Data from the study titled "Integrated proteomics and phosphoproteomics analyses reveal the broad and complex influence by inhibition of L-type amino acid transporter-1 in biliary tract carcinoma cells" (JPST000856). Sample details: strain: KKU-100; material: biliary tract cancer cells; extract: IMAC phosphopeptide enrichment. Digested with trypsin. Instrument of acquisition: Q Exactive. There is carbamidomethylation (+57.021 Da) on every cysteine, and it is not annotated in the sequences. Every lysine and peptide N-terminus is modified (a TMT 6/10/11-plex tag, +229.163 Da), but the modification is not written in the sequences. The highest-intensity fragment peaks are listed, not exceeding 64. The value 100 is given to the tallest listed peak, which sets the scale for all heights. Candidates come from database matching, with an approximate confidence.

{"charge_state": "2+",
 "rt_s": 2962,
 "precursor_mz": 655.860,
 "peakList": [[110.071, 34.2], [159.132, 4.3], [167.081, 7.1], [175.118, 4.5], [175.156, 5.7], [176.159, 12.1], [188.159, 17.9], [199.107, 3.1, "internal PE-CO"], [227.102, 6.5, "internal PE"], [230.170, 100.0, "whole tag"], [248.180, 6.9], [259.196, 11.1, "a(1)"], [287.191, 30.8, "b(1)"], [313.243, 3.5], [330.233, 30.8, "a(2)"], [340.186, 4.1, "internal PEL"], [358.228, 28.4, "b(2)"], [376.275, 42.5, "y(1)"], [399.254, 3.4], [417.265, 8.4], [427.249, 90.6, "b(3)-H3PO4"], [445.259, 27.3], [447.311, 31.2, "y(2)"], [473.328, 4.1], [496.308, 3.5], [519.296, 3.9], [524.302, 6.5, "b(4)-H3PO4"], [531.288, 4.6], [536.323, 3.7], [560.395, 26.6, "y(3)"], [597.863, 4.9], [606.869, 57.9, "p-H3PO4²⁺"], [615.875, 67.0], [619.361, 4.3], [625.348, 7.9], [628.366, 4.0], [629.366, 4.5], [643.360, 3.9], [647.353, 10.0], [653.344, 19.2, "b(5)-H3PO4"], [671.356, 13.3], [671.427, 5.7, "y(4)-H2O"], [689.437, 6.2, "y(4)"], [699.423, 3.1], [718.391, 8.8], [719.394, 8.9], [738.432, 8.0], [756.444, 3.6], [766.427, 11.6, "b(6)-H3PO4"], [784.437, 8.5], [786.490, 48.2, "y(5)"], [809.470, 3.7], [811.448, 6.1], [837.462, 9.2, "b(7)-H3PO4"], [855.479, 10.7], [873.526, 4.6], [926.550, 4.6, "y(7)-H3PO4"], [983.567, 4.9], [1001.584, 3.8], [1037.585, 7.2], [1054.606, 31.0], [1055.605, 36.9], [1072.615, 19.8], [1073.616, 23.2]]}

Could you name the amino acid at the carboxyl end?
Lysine (K)

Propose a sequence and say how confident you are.
* GAS(ph)PELAK (confidence 99%)

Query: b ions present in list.
b1 and b2.

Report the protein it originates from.
Actin filament-associated protein 1-like 1 (AFAP1L1, Q8TED9), residues 96 to 103.

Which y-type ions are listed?
y1, y2, y3, y4 and y5.